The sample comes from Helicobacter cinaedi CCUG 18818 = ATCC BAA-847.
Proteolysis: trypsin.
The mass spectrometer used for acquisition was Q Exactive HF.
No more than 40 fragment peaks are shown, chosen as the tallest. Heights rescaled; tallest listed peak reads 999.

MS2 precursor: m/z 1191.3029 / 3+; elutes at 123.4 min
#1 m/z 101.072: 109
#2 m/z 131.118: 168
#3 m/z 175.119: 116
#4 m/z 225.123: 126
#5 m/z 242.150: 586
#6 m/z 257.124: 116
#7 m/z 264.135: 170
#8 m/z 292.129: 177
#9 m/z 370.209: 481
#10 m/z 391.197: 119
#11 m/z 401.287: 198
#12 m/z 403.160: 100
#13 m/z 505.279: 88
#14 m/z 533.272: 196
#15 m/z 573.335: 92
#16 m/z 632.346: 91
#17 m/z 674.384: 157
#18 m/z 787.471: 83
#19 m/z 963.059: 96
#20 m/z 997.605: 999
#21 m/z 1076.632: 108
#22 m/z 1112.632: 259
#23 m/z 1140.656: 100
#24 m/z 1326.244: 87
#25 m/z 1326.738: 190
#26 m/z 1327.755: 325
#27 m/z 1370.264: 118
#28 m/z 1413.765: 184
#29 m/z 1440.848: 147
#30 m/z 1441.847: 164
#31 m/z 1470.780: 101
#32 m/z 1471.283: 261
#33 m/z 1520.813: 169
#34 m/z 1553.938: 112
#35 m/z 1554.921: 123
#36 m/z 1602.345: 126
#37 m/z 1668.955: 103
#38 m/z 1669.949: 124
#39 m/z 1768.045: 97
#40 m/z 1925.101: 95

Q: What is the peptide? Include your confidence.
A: LQQYVDSSGSEVQVQGVVDIISKDPLLTGDLLR
Posterior probability: 0.99

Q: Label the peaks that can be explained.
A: y1 = 175.119 | y3 = 401.287 | y5 = 573.335 | y6 = 674.384 | y7 = 787.471 | y9 = 997.605 | y10 = 1112.632 | y12 = 1327.755 | y13 = 1440.848 | y14 = 1553.938 | y15 = 1668.955 | y25++ = 1326.244 | y28++ = 1470.780 | b2 = 242.150 | b3 = 370.209 | b4 = 533.272 | b5 = 632.346 | b2-NH3 = 225.123 | a4 = 505.279 | int(QQ) = 257.124 | int(QY-CO) = 264.135 | int(QY) = 292.129 | int(QYV) = 391.197 | Imm-Q = 101.072 | y25++ isotope = 1326.738 | y13 isotope = 1441.847 | y28++ isotope = 1471.283 | y15 isotope = 1669.949

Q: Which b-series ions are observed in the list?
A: b2, b3, b4 and b5.